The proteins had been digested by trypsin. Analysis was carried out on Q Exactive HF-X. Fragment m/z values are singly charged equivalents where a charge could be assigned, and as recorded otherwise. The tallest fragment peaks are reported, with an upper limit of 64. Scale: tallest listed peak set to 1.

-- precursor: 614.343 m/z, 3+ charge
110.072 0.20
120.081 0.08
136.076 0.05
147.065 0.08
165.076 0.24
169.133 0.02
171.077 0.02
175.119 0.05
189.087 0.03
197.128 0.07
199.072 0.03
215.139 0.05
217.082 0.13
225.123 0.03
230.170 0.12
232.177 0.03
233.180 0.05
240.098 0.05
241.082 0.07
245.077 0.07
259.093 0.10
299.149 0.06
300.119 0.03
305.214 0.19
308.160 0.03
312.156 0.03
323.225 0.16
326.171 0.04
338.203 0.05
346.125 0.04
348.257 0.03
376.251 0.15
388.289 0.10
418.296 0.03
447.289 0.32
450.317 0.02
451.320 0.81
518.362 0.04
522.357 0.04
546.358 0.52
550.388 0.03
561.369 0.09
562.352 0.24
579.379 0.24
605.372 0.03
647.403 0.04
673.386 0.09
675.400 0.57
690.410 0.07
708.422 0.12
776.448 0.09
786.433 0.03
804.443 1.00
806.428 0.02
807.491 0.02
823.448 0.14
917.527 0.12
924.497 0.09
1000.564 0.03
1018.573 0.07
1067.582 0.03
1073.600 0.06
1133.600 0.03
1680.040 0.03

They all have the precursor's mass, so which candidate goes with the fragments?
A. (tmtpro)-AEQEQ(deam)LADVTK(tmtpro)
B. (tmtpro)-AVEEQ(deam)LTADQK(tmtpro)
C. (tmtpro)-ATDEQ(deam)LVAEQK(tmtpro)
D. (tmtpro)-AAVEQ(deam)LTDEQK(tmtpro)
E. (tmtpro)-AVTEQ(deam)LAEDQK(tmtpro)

D, which is (tmtpro)-AAVEQ(deam)LTDEQK(tmtpro).

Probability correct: 99%
Identified fragments:
int. TD-CO 189.087
int. LT-H2O 197.128
int. TD-H2O 199.072
int. LT 215.139
int. TD 217.082
int. EQ(deam)-H2O 241.082
int. DE 245.077
int. EQ(deam) 259.093
tag ion 305.214
int. TDE 346.125
a1 348.257
b1 376.251
b2 447.289
y1 451.320
a3 518.362
b3 546.358
y2-H2O 561.369
y2-NH3 562.352
y2 579.379
a4 647.403
b4 675.400
y3-H2O 690.410
y3 708.422
a5 776.448
b5-H2O 786.433
b5 804.443
y4-NH3 806.428
y4 823.448
b6 917.527
y5 924.497
b7-H2O 1000.564
b7 1018.573
b8 1133.600